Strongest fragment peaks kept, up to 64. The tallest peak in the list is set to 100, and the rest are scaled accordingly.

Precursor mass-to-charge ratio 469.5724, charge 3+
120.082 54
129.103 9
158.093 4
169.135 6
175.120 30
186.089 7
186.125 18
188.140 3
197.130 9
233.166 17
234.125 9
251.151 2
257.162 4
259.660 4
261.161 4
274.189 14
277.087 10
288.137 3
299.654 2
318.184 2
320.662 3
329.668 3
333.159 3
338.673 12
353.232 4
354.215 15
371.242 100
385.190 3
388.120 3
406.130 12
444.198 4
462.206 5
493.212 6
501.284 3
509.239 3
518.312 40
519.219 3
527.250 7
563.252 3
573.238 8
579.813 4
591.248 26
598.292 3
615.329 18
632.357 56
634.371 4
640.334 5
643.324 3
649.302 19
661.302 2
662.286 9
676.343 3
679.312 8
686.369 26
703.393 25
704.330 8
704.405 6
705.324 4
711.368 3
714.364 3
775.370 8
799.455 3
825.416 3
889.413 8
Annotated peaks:
175.12	y1 +R
274.19	y2 +V
371.24	y3 +P
518.31	y4 +F
259.66	y4(2+)
632.36	y5 +N
703.39	y6 +A
186.13	b2 +GK
333.16	b3 +M[Oxidation]
462.21	b4 +E
591.25	b5 +E
704.33	b6 +I
775.37	b7 +A
889.41	b8 +N
158.09	y1-17
257.16	y2-17
353.23	y3-18
354.22	y3-17
501.28	y4-17
615.33	y5-17
686.37	y6-17
799.46	y7-17
444.20	b4-18
527.25	b5-64
573.24	b5-18
640.33	b6-64
711.37	b7-64
825.42	b8-64
563.25	a5
169.14	int(PV-28)
186.09	int(AN)
197.13	int(PV)
277.09	int(M[Oxidation]E)
388.12	int(M[Oxidation]EE-18)
406.13	int(M[Oxidation]EE)
120.08	imm(F)
Peptide call: GKM[Oxidation]EEIANFPVR, 0.90
Modifications: oxidation on M3; Molecular formula: C61H99N17O19S; Precursor mass error: -5.0 ppm; From protein: Sulfotransferase 4A1 (SULT4A1, Q9BR01); Location: 33-44; Organism: Homo sapiens; Observed mass: 1405.695 Da; Order not fixed by the main ion series: G1-K2

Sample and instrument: This sample is of Homo sapiens origin. Proteins were cut into peptides with trypsin. Fragmentation used: HCD.